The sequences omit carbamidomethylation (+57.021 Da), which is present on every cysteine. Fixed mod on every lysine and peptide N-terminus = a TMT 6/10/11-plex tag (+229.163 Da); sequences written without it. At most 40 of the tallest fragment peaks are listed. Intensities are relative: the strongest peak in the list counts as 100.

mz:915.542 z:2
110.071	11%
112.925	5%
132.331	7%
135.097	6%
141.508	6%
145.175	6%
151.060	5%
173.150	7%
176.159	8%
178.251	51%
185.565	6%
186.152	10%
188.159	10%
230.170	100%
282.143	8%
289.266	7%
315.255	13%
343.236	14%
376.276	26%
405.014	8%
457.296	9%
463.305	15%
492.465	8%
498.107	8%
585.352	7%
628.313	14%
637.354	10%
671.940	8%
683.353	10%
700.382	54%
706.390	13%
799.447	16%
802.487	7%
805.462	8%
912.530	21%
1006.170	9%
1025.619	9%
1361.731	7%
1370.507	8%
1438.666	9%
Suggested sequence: LNQDVLLVNESK
P(correct): 0.99
PTMs: only the fixed ones; Calculated mass: 1829.0664 Da; Bond coverage: 9 of 11; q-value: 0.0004; Protein: BLOC-2 complex member HPS5 (HPS5, Q9UPZ3); Protein's organism: Homo sapiens
Assigned peaks: 230.170 is cleaved tag | 315.255 is a1 | 376.276 is y1 | 457.296 is b2 | 463.305 is y2 | 585.352 is b3 | 683.353 is b4-17 | 700.382 is b4 | 706.390 is y4 | 799.447 is b5 | 805.462 is y5 | 912.530 is b6 | 1025.619 is b7

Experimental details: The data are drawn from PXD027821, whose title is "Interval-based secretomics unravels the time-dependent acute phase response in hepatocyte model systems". The sample was obtained from Homo sapiens. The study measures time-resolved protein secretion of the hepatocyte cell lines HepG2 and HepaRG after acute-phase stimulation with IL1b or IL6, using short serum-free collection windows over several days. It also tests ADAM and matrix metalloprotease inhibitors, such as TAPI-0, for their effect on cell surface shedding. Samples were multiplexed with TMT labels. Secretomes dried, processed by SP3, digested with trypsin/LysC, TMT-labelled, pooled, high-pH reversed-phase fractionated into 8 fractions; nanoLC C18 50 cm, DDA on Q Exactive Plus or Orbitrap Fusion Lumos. Sample details: material: secretome (cell culture supernatant). The digest was prepared with trypsin.